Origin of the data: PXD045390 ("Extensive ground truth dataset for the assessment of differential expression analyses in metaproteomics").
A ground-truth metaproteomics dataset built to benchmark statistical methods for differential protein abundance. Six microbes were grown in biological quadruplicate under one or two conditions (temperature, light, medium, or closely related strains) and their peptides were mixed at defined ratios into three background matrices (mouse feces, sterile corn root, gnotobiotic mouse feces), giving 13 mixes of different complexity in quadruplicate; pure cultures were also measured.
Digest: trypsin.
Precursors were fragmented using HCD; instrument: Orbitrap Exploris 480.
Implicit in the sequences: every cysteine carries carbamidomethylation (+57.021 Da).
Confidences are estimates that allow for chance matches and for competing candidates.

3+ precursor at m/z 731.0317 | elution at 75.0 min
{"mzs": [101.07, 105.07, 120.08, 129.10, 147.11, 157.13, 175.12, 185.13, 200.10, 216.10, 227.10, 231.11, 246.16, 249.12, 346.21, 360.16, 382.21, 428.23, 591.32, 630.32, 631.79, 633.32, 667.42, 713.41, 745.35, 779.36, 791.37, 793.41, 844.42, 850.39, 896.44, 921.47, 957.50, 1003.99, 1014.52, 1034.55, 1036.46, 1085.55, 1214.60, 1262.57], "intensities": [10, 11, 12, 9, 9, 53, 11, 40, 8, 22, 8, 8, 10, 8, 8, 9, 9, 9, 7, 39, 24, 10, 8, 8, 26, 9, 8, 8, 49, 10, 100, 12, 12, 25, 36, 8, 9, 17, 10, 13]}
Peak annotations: 147.11 y1 +K, 346.21 y3 +AQ, 633.32 y6 +SAE, 791.37 y14^2+, 896.44 y16^2+ +PL, 1003.99 y18^2+ +SQ, 185.13 b2 +AL, 129.10 y1-18, 382.21 b4-18, 157.13 a2, 200.10 internal AQ, 216.10 internal SQ, 101.07 immonium Q
Peptide matches:
1. ALSQPLADRYAGWESAEAQK 0.90
Modifications: none; Chemical formula: C96H147N27O32; Monoisotopic mass: 2190.0705 Da; Error: +1.2 ppm; Residues whose order the peaks leave open: A1-L2, S3-Q4, P5-L6, A7-E14, S15-E17, A18-Q19